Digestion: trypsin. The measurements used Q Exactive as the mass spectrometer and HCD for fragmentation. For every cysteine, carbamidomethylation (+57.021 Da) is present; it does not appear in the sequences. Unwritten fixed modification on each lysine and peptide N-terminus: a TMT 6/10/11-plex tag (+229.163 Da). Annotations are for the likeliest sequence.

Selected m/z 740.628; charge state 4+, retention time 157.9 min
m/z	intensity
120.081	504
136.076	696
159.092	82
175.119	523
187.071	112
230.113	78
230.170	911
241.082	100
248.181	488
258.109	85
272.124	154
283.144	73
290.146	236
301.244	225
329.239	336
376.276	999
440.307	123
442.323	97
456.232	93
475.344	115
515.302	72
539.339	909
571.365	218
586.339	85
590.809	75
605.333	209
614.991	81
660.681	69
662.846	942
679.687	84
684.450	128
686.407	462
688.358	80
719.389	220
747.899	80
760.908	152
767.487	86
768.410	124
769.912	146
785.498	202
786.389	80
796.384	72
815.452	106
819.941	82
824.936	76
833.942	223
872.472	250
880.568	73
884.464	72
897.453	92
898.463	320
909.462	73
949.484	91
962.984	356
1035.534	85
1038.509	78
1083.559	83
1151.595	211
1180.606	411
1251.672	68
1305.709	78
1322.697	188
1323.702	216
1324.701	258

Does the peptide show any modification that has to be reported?
No.

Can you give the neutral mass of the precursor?
Take the m/z, subtract 1.00728, multiply what remains by 4, and you get 2958.483 Da.

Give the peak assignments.
y1	376.276
b9++	662.846
intact tag	230.170
y2	539.339
Y immonium	136.076
F immonium	120.081
y3	686.407
b14++	962.984
b13++	898.463
y5	872.472
b12++	833.942
b10++	719.389
b8++	605.333
b11-H2O++	760.908
b11++	769.912
b2	440.307
int. GE	187.071
y4	815.452
int. QE	258.109
y6	1035.534
W immonium	159.092
int. TQ	230.113
b12-H2O++	824.936

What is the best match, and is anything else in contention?
PIWTRNPDDITQEEYGEFYK
Match confidence: confident

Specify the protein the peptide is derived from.
Heat shock protein HSP 90-beta (HSP90AB1, P08238), residues 287 to 306.

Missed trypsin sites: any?
1 (after R5).

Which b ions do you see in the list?
b2, b8, b9, b10, b11, b12, b13 and b14.